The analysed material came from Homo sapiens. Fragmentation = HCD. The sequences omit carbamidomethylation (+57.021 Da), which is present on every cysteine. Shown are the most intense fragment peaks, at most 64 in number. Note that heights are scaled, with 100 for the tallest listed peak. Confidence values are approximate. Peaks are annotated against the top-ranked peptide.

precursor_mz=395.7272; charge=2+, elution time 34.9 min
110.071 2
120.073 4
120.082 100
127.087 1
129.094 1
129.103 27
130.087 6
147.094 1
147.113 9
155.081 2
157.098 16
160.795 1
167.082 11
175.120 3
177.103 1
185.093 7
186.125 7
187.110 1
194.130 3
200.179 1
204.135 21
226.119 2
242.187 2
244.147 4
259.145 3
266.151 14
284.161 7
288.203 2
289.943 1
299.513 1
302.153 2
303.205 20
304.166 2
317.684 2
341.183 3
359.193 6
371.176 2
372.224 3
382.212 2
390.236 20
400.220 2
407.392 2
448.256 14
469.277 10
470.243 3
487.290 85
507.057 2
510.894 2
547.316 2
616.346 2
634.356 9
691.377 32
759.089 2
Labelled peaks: y1 = 147.113; y2 = 204.135; y3 = 303.205; y4 = 390.236; y5 = 487.290; y5^2 = 244.147; y6 = 634.356; y6^2 = 317.684; y7 = 691.377; b2 = 157.098; b3 = 304.166; y1-17 = 130.087; y2-18 = 186.125; y2-17 = 187.110; y4-18 = 372.224; y5-18 = 469.277; y6-18 = 616.346; b5-18 = 470.243; a2 = 129.103; int(PS-18) = 167.082; int(PS) = 185.093; int(PSV-18) = 266.151; int(PSV) = 284.161; int(GFP) = 302.153; int(PSVG) = 341.183; Imm-F = 120.082
Putative peptide: VGFPSVGK
Match confidence: high
Other possibilities: none found
Elemental formula: C37H59N9O10
Mass error: +1.7 ppm
Protein match: Developmentally-regulated GTP-binding protein 1 (DRG1, Q9Y295)
Protein positions: 70-77
Order taken from the database: none